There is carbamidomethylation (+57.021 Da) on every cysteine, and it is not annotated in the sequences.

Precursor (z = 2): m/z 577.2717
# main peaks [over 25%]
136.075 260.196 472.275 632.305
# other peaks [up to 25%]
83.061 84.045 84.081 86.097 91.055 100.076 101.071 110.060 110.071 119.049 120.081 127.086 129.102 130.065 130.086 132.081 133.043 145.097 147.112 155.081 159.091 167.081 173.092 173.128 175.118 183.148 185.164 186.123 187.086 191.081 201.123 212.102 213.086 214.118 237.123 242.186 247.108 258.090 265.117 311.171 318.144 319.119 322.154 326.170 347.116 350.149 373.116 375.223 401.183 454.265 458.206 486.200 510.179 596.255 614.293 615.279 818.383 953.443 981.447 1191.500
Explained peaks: 84.081 [imm K-NH3] | 86.097 [imm L/I] | 129.102 [y1-H2O] | 130.086 [y1-NH3] | 133.043 [imm C(cam)] | 136.075 [imm Y] | 145.097 [a2] | 147.112 [y1] | 155.081 [b2-H2O] | 159.091 [imm W] | 173.092 [b2] | 213.086 [internal PD] | 237.123 [internal TY-CO] | 242.186 [y2-H2O] | 247.108 [internal TY-H2O] | 258.090 [internal CP] | 260.196 [y2] | 265.117 [internal TY] | 318.144 [b3-H2O] | 319.119 [internal WC-CO] | 322.154 [internal YW-CO] | 326.170 [internal PDL] | 347.116 [internal WC] | 350.149 [internal YW] | 373.116 [internal CPD] | 375.223 [y3] | 401.183 [y6-NH3 2+] | 454.265 [y4-H2O] | 472.275 [y4] | 486.200 [internal CPDL] | 510.179 [internal YWC] | 614.293 [y5-H2O] | 615.279 [y5-NH3] | 632.305 [y5] | 818.383 [y6] | 981.447 [y7]
Best hit: ATYWCPDLK, very strong, 99%
Mods: only the fixed ones | Formula: C53H76N12O15S | Theoretical neutral mass: 1152.5274 Da | Error: +1.3 ppm | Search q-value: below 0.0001 | Neutral mass: 1152.529 Da | Stretches of unproven order: A1-T2

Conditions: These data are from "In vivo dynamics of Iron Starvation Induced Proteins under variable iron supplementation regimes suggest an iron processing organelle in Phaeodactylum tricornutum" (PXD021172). Organism of origin: Phaeodactylum tricornutum. Recorded for this sample: material: cells. enzyme=trypsin. MS instrument: Q Exactive Plus.